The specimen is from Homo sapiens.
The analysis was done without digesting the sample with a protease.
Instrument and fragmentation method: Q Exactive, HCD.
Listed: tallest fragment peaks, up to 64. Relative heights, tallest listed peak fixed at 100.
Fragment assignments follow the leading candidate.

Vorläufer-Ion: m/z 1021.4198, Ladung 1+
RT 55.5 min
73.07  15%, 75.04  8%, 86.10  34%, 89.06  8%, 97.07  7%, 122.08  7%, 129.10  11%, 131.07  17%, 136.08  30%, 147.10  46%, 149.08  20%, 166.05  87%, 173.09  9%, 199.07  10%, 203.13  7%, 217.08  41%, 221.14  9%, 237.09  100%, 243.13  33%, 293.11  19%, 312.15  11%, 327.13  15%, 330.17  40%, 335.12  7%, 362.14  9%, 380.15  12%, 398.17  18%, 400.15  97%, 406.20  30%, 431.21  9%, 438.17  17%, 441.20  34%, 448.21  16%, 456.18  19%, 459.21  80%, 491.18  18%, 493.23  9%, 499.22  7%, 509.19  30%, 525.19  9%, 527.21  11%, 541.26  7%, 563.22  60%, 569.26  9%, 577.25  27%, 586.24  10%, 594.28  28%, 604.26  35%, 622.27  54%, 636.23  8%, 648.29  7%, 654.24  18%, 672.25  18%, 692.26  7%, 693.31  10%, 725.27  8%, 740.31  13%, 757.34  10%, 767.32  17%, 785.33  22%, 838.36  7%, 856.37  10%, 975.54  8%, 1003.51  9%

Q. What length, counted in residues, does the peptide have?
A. 8 residues.

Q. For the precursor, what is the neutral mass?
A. 1020.413 Da. Working: subtract the proton mass 1.00728 from the m/z, then multiply by 1.

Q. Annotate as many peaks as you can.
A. 166.05 = y1 +M[Oxidation], 237.09 = y2 +A, 400.15 = y3 +Y, 563.22 = y4 +Y, 692.26 = y5 +E, 217.08 = b2 +SE, 330.17 = b3 +I, 459.21 = b4 +E, 622.27 = b5 +Y, 785.33 = b6 +Y, 856.37 = b7 +A, 173.09 = y2-CH4SO, 499.22 = y4-CH4SO, 441.20 = b4-H2O, 604.26 = b5-H2O, 767.32 = b6-H2O, 838.36 = b7-H2O, 431.21 = a4, 594.28 = a5, 757.34 = a6, 243.13 = int. EI, 293.11 = int. EY, 327.13 = int. YY, 398.17 = int. YYA, 406.20 = int. IEY, 438.17 = int. EYY-H2O, 456.18 = int. EYY, 527.21 = int. EYYA, 569.26 = int. IEYY, 86.10 = L/I immonium, 136.08 = Y immonium

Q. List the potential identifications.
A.
1. SEIEYYAM[Oxidation] (prob. 99%)

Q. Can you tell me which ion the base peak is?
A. The annotation at m/z 237.09 is y2, which stands for the last 2 residues (AM), charge 1+.

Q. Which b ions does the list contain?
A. b2, b3, b4, b5, b6 and b7.